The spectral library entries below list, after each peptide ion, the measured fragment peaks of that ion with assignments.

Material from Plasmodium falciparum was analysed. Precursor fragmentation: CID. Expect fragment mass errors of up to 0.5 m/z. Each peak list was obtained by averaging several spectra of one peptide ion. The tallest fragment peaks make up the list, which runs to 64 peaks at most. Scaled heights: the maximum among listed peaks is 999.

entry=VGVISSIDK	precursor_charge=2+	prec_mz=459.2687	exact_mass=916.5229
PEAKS
• 147.14 15 "y1"
• 157.11 59 "b2"
• 173.17 23
• 175.11 32
• 185.25 39
• 201.14 40
• 211.16 103
• 213.15 42
• 228.22 15
• 229.16 26
• 244.17 15
• 256.24 241 "b3"
• 257.21 20
• 262.22 48 "y2"
• 270.23 29
• 282.25 28
• 324.31 15
• 325.24 40
• 341.31 177 "a4"
• 342.31 26
• 343.24 21
• 358.85 65
• 369.32 114 "b4"
• 372.40 29
• 375.34 22 "y3"
• 381.42 192 "y7++"
• 400.94 47
• 402.10 19
• 409.95 172 "y8++"
• 411.01 22
• 421.36 16
• 423.34 21
• 424.33 25
• 425.63 23
• 426.90 60
• 428.46 24
• 429.41 20
• 431.44 16
• 509.03 19
• 513.08 16
• 519.28 54
• 531.08 15
• 543.58 16
• 544.50 24
• 549.32 879 "y5"
• 550.29 133 "y5 iso1"
• 601.00 34
• 617.22 65
• 618.31 62
• 619.38 23
• 644.45 15
• 662.42 999 "y6"
• 663.44 171 "y6 iso1"
• 689.51 41
• 690.50 19
• 716.33 92
• 717.30 31
• 761.54 287 "y7"
• 762.54 69 "y7 iso1"
• 771.47 32 "b8"
• 803.42 32
• 813.39 17
• 818.53 332 "y8"
• 819.56 76 "y8 iso1"
//
Posterior probability: 99%

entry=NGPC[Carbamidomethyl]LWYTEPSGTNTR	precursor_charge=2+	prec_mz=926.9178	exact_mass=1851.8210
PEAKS
• 269.22 41 "b3"
• 279.06 47
• 322.24 38
• 371.44 98
• 390.38 53 "y3"
• 412.28 53
• 413.31 41
• 444.17 68
• 491.10 57 "y4"
• 497.28 48
• 543.29 70
• 578.34 43
• 636.41 38
• 683.36 50
• 690.47 39
• 695.45 38
• 711.59 75
• 729.23 71
• 732.33 999 "y7"
• 733.48 215 "y7 iso1"
• 762.48 92
• 766.53 44
• 777.30 53
• 778.34 40
• 795.48 53
• 807.58 51
• 812.30 69
• 817.34 120
• 818.13 74
• 841.76 311 "y14++"
• 861.38 316 "y8"
• 866.60 37
• 881.81 83
• 882.91 48
• 883.94 71
• 908.67 127
• 909.56 297
• 910.40 105
• 919.02 59
• 957.64 132
• 962.46 453 "y9"
• 963.69 163
• 975.50 95 "b8-NH3"
• 1059.28 62
• 1071.55 41
• 1075.67 155
• 1078.23 63
• 1080.42 46
• 1086.79 70
• 1104.35 274 "b9-NH3"
• 1105.51 48 "b9-NH3 iso1"
• 1122.46 344
• 1123.54 110
• 1125.47 440 "y10"
• 1126.57 85 "y10 iso1"
• 1197.56 58
• 1261.50 47
• 1293.70 64 "y11-H2O"
• 1311.88 389
• 1312.67 62
• 1346.64 43
• 1424.93 52
• 1488.62 63
• 1680.60 64
//
Posterior probability: 99%

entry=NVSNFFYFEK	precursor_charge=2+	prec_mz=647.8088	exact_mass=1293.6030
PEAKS
• 562.26 78 "b5"
• 586.35 112 "y4"
• 596.03 86
• 603.58 105
• 607.87 94
• 692.38 44 "b6-NH3"
• 733.49 176 "y5"
• 788.51 36
• 872.55 28 "b7"
• 880.51 112 "y6"
• 881.48 45 "y6 iso1"
• 994.52 151 "y7"
• 995.52 91 "y7 iso1"
• 1081.53 999 "y8"
• 1082.53 547 "y8 iso1"
• 1191.58 43
//
Posterior probability: 99%

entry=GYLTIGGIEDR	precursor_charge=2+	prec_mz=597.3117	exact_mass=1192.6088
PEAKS
• 193.08 32 "a2"
• 221.15 44 "b2"
• 289.21 28
• 290.26 57 "y2"
• 334.34 40 "b3"
• 417.30 110 "b4-H2O"
• 419.24 76 "y3"
• 435.27 91 "b4"
• 457.13 27
• 474.24 67
• 478.45 76
• 487.37 130 "y9++"
• 502.40 48
• 520.36 59 "a5"
• 530.30 461 "b5-H2O"
• 531.29 86 "b5-H2O iso1"
• 532.35 47 "y4"
• 535.25 36
• 538.49 36
• 547.12 74
• 548.25 328 "b5"
• 549.32 32 "b5 iso1"
• 554.12 32
• 558.55 80
• 559.44 38
• 561.89 30
• 564.02 104
• 564.93 190
• 565.83 27
• 567.38 29
• 568.51 67
• 620.34 40
• 631.00 29
• 636.10 41
• 641.89 38
• 643.33 51
• 645.41 28
• 646.34 999 "y6"
• 647.33 220 "y6 iso1"
• 650.41 46
• 667.47 31
• 669.64 68
• 670.44 37
• 675.47 74
• 680.16 100
• 680.95 31
• 682.62 34
• 684.28 31
• 689.05 35
• 694.99 45
• 701.63 26
• 702.50 49
• 712.58 25
• 738.47 32
• 747.38 27
• 757.52 40 "b8-H2O"
• 758.58 27
• 759.48 218 "y7"
• 760.52 64 "y7 iso1"
• 817.45 25
• 860.53 276 "y8"
• 861.58 77 "y8 iso1"
• 915.44 41
• 973.63 31 "y9"
//
Posterior probability: 99%